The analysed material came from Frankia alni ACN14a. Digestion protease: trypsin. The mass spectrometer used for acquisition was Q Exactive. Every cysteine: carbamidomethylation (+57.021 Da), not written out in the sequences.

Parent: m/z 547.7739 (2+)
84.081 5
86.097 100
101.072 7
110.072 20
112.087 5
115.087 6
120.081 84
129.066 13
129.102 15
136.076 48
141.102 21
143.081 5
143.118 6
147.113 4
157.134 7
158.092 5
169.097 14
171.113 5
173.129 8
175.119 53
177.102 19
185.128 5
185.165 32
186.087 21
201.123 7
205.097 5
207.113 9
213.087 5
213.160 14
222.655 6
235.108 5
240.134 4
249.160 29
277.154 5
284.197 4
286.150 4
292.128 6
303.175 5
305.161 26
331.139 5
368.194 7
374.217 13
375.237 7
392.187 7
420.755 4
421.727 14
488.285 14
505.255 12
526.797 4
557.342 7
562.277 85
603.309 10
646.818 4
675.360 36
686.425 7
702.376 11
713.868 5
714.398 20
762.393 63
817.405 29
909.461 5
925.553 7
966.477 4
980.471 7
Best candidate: AGGFSLGMAQR, almost certain, 99%
Modified residues: none
Mass error: -0.6 ppm
Intensity explained: 57%
Bond coverage: 9 of 10
Source protein: ABC transporter ATP-binding subunit (FRAAL6619, Q0RBE4)
Protein positions: 125-135
Precursor neutral mass: 1093.533 Da
Stretches of unproven order: A1-G2
Peak assignments:
  175.119 y1
  303.175 y2
  374.217 y3
  505.255 y4
  562.277 y5
  675.360 y6
  762.393 y7
  909.461 y8
  966.477 y9
  129.066 b2
  186.087 b3
  286.150 y2-NH3
  101.072 a2
  158.092 a3
  143.118 int LG-CO
  171.113 int LG
  173.129 int SL-CO
  177.102 int GF-CO
  201.123 int SL
  205.097 int GF
  207.113 int FS-CO
  235.108 int FS
  292.128 int GFS
  86.097 Imm-L/I
  112.087 Imm-R-NH3
  120.081 Imm-F